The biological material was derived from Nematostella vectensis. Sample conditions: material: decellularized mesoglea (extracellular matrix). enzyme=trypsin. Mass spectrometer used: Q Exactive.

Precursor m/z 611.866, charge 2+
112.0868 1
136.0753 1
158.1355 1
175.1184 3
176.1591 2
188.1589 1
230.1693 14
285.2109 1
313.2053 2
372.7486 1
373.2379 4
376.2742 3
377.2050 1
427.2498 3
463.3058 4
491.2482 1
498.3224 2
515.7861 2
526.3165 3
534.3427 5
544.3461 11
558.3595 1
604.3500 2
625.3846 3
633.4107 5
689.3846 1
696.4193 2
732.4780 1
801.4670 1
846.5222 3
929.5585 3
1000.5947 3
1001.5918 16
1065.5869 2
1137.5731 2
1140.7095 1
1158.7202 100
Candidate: [TMT6plex]-M[Oxidation]NVVASK[TMT6plex]
Certainty: 90%
Not ruled out: none in contention
Chemical formula: C47[13C]8H97N11[15N]2O15S
Calculated monoisotopic mass: 1221.7157 Da
Share of listed intensity explained: 23%
Bonds covered: 6 of 6
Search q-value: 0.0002
Order taken from the database: none
Labelled peaks: 376.2742 (y1); 463.3058 (y2); 534.3427 (y3); 633.4107 (y4); 732.4780 (y5); 846.5222 (y6); 377.2050 (b1); 491.2482 (b2); 689.3846 (b4); 427.2498 (b2-CH4SO); 526.3165 (b3-CH4SO); 625.3846 (b4-CH4SO); 696.4193 (b5-CH4SO); 230.1693 (intact tag)